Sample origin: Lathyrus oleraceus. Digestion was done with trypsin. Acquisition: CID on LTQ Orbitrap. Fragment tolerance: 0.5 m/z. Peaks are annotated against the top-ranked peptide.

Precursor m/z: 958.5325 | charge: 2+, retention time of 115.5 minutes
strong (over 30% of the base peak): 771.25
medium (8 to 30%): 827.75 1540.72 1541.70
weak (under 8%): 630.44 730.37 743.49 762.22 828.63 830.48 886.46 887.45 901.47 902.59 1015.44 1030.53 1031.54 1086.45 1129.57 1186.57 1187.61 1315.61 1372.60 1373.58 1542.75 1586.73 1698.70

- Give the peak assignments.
  y5: 630.44
y6 +I: 743.49
y7 +S: 830.48
y8 +A: 901.47
y9 +E: 1030.53
y10 +V: 1129.57
y11 +G: 1186.57
y12 +E: 1315.61
y13 +G: 1372.60
y15 +PA: 1540.72
y15++: 771.25
y16++ +L: 827.75
b7: 730.37
b9 +GV: 886.46
b10 +E: 1015.44
b11 +A: 1086.45
b9 M+1: 887.45
y8 M+1: 902.59
y9 M+1: 1031.54
y11 M+1: 1187.61
y13 M+1: 1373.58
y15 M+1: 1541.70

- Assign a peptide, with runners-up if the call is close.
  VYLPAGEGVEASIWLLAK [0.99]

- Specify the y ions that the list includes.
  y5, y6, y7, y8, y9, y10, y11, y12, y13, y15 and y16.